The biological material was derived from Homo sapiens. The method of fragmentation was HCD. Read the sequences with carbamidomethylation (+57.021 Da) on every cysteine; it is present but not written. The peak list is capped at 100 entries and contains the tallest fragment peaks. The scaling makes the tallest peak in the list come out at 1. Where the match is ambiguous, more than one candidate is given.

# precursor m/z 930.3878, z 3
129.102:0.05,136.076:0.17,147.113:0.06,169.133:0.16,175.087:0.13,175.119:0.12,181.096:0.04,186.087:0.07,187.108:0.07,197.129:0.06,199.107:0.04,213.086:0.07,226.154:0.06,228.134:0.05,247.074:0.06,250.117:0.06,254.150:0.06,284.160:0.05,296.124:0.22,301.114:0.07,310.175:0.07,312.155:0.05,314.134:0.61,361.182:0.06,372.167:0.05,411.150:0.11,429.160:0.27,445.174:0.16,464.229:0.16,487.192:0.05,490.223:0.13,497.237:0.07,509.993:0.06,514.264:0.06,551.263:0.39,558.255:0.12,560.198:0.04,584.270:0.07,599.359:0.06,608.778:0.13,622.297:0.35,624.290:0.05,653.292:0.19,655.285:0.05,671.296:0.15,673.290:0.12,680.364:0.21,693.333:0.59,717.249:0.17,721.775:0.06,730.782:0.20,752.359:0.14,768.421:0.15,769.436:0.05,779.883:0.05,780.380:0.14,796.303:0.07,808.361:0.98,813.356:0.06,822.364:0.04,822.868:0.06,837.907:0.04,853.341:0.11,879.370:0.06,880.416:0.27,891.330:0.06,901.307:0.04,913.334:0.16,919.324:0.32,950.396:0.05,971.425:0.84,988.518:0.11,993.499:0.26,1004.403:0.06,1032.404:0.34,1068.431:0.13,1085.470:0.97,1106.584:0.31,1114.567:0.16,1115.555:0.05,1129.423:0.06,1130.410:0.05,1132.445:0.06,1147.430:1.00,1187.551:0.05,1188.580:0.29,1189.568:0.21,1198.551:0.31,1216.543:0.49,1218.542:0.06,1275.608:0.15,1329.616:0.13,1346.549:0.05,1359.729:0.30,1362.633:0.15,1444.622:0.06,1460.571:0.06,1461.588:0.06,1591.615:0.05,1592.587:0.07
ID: YAHDDDW[Oxidation]IDPTDMLNYDAASGTMR
ID confidence: 0.99
Monoisotopic mass: 2788.1381 Da
Bonds covered: 17 of 23
Order not fixed by the main ion series: Y1-H3, P10-T11, G21-M23
Matched peaks: immonium Y = 136.076, y1 = 175.119, int(PT-18) = 181.096, int(PT) = 199.107, int(DP) = 213.086, int(LN) = 228.134, int(DM) = 247.074, int(DPT-18) = 296.124, int(DPT) = 314.134, b3 = 372.167, int(DPTD) = 429.160, int(PTDM) = 445.174, y4 = 464.229, b4 = 487.192, y5 = 551.263, int(PTDML) = 558.255, y6 = 622.297, y7 = 693.333, b6 = 717.249, b12-18^2 = 721.775, b12^2 = 730.782, b13^2 = 796.303, y8 = 808.361, y15-17^2 = 813.356, y16^2 = 879.370, a7 = 891.330, b7-18 = 901.307, b7 = 919.324, y9 = 971.425, b8 = 1032.404, y10-17 = 1068.431, y10 = 1085.470, b9-18 = 1129.423, b9 = 1147.430, y11 = 1198.551, y13 = 1444.622, b12 = 1460.571, b13 = 1591.615